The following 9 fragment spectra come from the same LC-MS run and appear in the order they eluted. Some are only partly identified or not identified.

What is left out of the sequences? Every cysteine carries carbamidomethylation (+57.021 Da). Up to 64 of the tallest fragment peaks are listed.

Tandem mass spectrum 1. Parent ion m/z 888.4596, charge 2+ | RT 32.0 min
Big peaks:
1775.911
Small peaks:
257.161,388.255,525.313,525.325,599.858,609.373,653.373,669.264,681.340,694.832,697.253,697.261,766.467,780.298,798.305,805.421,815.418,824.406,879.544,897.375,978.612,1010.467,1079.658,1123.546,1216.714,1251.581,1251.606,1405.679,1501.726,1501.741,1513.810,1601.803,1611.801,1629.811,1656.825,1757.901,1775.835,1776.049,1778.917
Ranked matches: no reliable match

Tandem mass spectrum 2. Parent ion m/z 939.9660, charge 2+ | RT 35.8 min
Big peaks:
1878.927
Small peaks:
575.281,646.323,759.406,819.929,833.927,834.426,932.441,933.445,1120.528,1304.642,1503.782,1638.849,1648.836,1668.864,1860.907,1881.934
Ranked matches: none found

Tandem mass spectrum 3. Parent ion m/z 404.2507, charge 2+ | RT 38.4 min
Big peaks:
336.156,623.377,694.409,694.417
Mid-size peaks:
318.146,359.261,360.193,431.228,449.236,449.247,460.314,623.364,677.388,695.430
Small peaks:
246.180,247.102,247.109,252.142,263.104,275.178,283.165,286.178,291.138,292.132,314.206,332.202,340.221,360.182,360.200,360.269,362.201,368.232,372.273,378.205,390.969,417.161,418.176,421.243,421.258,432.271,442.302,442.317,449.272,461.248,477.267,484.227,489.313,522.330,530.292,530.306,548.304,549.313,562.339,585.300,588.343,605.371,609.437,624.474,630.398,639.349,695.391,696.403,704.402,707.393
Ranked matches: no confident match

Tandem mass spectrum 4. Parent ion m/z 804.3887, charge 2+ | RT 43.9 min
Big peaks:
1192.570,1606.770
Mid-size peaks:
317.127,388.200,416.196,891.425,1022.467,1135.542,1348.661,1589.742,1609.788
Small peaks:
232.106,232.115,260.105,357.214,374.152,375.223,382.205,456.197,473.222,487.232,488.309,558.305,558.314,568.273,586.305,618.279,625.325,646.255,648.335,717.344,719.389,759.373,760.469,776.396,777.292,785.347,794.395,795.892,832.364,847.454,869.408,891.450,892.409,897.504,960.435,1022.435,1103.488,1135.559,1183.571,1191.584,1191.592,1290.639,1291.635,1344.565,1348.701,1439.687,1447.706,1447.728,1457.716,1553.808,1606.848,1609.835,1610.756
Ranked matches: no confident match

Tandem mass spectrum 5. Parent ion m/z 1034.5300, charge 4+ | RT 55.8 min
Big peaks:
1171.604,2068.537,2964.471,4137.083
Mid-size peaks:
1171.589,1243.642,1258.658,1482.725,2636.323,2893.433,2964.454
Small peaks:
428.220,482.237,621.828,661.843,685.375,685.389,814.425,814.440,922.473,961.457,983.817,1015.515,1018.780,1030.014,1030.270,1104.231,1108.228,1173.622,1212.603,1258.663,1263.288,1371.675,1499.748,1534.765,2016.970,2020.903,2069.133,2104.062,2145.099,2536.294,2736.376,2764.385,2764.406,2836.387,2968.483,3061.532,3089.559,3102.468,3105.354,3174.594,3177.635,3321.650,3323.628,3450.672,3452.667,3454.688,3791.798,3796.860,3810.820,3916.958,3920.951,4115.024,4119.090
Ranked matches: none found

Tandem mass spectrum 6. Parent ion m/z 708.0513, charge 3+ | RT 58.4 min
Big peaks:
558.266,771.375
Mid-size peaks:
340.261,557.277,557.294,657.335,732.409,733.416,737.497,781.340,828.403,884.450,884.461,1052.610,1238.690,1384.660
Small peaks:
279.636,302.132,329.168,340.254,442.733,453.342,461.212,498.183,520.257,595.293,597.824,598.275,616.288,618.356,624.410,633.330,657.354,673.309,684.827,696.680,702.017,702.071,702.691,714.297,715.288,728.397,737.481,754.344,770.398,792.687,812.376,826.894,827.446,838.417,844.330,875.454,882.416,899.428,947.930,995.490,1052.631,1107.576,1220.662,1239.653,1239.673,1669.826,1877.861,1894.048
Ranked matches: unknown
Several fragments fit a peptide of similar m/z: IIILGNLGGSNWINVPNNGR (3+), giving 340.261 b3 | 453.342 b4 | 557.277 y5 | 624.410 b6 | 737.497 b7 | 1052.610 b11 | 1238.690 b12

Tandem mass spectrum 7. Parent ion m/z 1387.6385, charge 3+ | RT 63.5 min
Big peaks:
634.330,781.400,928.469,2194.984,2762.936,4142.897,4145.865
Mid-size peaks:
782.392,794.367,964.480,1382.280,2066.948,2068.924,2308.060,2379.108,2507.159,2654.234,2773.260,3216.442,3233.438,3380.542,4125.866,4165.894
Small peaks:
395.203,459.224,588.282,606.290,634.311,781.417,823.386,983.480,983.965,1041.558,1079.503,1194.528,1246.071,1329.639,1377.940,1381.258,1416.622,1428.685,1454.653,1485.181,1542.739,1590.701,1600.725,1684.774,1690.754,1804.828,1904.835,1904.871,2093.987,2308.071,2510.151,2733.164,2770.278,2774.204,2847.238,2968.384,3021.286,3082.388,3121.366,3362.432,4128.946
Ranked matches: unassigned

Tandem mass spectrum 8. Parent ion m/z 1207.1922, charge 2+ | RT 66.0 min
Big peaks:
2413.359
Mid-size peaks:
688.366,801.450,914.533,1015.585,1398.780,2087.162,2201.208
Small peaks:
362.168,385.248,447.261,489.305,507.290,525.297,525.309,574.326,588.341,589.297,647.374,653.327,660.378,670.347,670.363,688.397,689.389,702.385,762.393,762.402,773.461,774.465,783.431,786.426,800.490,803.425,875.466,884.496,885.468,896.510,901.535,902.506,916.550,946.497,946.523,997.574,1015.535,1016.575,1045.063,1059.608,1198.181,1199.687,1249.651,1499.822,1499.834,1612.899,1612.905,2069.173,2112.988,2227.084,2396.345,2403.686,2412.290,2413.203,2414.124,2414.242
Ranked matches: {"NFAIKINLILGDDAQTAKQIAR": 0.40}
Peak identities: 574.326 b5 | 773.461 a7 | 801.450 b7 | 914.533 b8

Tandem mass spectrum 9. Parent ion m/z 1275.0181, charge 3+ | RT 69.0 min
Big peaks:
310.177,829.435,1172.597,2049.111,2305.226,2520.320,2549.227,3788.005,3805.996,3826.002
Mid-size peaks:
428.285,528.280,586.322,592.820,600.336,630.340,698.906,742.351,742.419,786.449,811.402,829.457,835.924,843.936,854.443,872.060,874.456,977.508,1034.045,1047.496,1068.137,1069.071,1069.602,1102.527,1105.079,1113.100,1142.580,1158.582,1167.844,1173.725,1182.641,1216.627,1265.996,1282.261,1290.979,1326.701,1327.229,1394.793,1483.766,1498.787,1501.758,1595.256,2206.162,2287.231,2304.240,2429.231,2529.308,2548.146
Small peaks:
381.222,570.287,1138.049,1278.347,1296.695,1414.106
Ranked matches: not identified

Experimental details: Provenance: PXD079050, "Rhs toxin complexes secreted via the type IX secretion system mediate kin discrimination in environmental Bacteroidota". The specimen is from Chryseobacterium nematophagum. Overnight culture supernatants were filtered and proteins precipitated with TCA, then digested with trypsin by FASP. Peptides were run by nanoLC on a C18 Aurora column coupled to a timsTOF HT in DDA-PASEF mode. Recorded for this sample: material: culture supernatant (secreted proteins); genotype: wild type; time: overnight culture; extract: TCA precipitation. The digesting enzyme was trypsin. Instrument: timsTOF HT.